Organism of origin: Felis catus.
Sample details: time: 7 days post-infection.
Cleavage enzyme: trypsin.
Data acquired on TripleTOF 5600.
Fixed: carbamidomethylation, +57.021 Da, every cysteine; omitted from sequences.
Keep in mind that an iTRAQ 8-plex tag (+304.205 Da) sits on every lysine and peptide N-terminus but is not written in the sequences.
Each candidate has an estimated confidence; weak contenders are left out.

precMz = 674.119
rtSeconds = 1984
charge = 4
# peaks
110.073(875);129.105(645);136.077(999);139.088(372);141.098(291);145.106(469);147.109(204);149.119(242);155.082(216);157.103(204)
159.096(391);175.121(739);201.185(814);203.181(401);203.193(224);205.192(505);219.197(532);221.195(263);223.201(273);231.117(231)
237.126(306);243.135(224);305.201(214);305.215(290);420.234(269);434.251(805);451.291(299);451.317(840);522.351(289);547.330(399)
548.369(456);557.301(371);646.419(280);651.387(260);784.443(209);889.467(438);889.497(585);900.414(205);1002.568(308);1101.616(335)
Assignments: 136.077 imm(Y), 434.251 b1, 451.317 y1, 522.351 y2, 547.330 b2, 646.419 b3, 651.387 y3, 889.497 b6, 1002.568 b7, 1101.616 b8
Suggested sequence: EIVGGELVQTYTYEGVEAK - 0.90
Monoisotopic mass: 2692.4421 Da
Matched intensity: 31%
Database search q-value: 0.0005
Source protein: Fatty acid-binding protein, intestinal (FABP2, A0ABI7XLR3)
Protein positions: 108-126
Neutral mass: 2692.447 Da
Order not shown by the fragments: G4-E6, Q9-V16